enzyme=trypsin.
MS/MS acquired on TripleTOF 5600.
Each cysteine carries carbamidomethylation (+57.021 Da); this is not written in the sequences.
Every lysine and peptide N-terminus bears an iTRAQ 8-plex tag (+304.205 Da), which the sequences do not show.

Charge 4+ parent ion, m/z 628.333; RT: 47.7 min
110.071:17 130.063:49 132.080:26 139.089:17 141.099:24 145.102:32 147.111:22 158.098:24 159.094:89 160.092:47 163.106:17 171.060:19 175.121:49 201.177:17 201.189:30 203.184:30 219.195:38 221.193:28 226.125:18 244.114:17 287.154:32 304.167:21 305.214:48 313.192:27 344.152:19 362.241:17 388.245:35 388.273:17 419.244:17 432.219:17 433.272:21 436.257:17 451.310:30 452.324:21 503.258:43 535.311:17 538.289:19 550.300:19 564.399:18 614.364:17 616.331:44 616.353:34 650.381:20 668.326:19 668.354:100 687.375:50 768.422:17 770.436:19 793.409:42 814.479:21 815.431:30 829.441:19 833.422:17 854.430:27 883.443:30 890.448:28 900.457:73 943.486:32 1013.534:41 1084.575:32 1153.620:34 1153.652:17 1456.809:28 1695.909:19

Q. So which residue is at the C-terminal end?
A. Arginine, symbol R.

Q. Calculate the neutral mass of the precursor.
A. (m/z − 1.00728) × 4 = 2509.303 Da.

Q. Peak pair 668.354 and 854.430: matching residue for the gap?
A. Spacing 186.076 -> tryptophan (W), residue mass 186.079.

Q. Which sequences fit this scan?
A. TFDWAEFRPIQQALAQER
Probability: 99%

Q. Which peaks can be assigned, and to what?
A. W immonium (159.094), y1 (175.121), y2 (304.167), tag ion (305.214), y3 (432.219), y4 (503.258), b2-H2O (535.311), y5 (616.331), b3 (668.354), y6 (687.375), y7 (815.431), b4 (854.430), y8 (943.486), y10 (1153.620), y12 (1456.809), b11 (1695.909)

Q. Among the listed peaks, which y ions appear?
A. y1, y2, y3, y4, y5, y6, y7, y8, y10 and y12.